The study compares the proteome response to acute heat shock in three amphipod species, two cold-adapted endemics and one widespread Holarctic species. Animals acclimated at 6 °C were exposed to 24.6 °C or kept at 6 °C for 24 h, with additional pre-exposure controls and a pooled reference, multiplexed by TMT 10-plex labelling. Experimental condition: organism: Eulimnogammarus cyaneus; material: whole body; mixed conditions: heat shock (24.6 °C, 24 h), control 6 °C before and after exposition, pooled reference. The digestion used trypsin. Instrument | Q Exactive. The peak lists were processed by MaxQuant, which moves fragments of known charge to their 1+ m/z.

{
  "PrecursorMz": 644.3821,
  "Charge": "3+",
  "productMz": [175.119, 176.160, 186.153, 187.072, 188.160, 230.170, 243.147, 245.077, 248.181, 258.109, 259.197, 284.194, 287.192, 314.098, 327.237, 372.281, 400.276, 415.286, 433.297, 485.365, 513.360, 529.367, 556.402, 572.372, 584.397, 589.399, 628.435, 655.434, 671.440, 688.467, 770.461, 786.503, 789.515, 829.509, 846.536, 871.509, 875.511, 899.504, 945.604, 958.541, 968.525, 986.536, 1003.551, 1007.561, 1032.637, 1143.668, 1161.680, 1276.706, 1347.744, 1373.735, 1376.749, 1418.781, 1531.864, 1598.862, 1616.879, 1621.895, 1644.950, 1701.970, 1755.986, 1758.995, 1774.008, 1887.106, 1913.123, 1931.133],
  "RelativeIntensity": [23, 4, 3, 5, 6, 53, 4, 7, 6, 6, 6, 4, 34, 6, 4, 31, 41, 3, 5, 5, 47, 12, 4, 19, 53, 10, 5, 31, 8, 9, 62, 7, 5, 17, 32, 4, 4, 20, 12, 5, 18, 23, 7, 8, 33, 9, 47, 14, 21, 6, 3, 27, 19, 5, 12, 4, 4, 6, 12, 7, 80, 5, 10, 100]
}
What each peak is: 175.119 (y1 +R); 589.399 (y3 +GK[TMT6plex]); 688.467 (y4 +V); 789.515 (y5 +T); 846.536 (y6 +G); 945.604 (y7 +V); 1032.637 (y8 +S); 1161.680 (y9 +E); 1276.706 (y10 +D); 1347.744 (y11 +A); 1418.781 (y12 +A); 1531.864 (y13 +L); 1644.950 (y14 +I); 287.192 (b1 +[TMT6plex]-G); 400.276 (b2 +I); 513.360 (b3 +L); 584.397 (b4 +A); 655.434 (b5 +A); 770.461 (b6 +D); 899.504 (b7 +E); 986.536 (b8 +S); 572.372 (y3-NH3); 671.440 (y4-NH3); 829.509 (y6-NH3); 1143.668 (y9-H2O); 968.525 (b8-H2O); 259.197 (a1); 372.281 (a2); 485.365 (a3); 556.402 (a4); 871.509 (a7); 958.541 (a8); 1931.133 (p); 187.072 (int(AD)); 245.077 (int(DE)); 258.109 (int(AAD)); 415.286 (int(GK[TMT6plex])); 230.170 (cleaved tag)
Best candidate: [TMT6plex]-GILAADESVGTVGK[TMT6plex]R
How sure: 0.99
Chemical formula: C78[13C]8H149N21[15N]2O26
Precursor mass error: -0.4 ppm
Share of listed intensity explained: 79%
Backbone bonds with an ion: 13 of 14
Neutral mass: 1930.124 Da
Order not shown by the fragments: G13-K14